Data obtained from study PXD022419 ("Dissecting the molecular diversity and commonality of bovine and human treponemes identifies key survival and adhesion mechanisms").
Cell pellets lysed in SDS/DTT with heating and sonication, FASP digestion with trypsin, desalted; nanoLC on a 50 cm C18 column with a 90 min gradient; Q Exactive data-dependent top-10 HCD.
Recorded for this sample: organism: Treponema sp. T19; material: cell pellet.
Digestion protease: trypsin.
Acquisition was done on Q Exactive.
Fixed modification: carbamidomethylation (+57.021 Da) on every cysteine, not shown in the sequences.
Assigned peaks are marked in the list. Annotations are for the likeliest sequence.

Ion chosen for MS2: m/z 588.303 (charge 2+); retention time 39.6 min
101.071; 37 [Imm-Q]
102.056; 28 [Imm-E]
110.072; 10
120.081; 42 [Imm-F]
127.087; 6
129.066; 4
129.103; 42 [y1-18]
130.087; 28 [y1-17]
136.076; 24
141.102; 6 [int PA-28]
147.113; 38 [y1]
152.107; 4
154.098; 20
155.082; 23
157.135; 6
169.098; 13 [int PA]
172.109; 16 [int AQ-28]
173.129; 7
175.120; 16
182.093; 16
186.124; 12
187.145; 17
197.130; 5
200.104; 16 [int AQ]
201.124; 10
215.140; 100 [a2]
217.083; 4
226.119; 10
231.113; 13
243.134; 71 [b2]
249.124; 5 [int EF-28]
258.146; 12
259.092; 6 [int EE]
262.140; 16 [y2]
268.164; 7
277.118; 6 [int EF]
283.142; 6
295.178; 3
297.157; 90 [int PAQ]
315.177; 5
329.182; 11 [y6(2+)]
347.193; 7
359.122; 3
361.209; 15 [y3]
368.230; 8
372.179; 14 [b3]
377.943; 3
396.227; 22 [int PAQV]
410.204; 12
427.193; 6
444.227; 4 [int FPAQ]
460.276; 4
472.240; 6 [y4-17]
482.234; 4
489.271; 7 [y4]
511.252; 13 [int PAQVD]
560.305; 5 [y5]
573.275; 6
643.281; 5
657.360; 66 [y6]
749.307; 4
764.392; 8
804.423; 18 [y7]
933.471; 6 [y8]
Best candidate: LEEFPAQVDK
Estimated probability: 99%
Intensity explained: 71%
Bonds covered: 8 of 9
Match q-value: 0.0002
Protein match: Arginine--tRNA ligase (argS, A0AA87TEW0)
Position in protein: 510-519
Measured neutral mass: 1174.591 Da
Residues the ladder does not order: L1-E2